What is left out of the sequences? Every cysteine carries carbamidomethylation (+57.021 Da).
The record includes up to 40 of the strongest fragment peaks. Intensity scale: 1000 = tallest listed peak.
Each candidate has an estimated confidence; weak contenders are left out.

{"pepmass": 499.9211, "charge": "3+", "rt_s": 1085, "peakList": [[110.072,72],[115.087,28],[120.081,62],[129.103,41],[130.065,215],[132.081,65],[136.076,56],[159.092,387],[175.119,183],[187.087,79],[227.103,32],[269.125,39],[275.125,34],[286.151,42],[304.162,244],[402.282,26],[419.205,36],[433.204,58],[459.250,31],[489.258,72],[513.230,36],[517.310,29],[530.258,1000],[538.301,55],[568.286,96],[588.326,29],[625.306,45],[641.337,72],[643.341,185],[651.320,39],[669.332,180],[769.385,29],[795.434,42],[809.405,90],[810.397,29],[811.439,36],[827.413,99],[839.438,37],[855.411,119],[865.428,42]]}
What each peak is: [(175.119, "y1 +R"), (304.162, "y2 +E"), (433.204, "y3 +E"), (530.258, "y4 +P"), (643.341, "y5 +L"), (286.151, "b2 +ER"), (568.286, "b5 +APN"), (669.332, "b6 +T"), (855.411, "b7 +W"), (513.230, "y4-NH3"), (269.125, "b2-NH3"), (651.320, "b6-H2O"), (419.205, "b7-H2O²⁺"), (641.337, "a6"), (827.413, "a7"), (227.103, "int. PE"), (159.092, "immonium W")]
Top candidate: ERAPNTWLPEER
Conf.: firm
Mods: none | Calculated monoisotopic mass: 1496.7372 Da | Backbone bonds with an ion: 8 of 11 | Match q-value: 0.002

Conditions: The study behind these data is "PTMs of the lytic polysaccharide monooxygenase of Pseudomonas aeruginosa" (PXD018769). organism=Pseudomonas aeruginosa. Recorded for this sample: material: purified CbpD protein. Digested with trypsin. The instrument in this experiment was Q Exactive.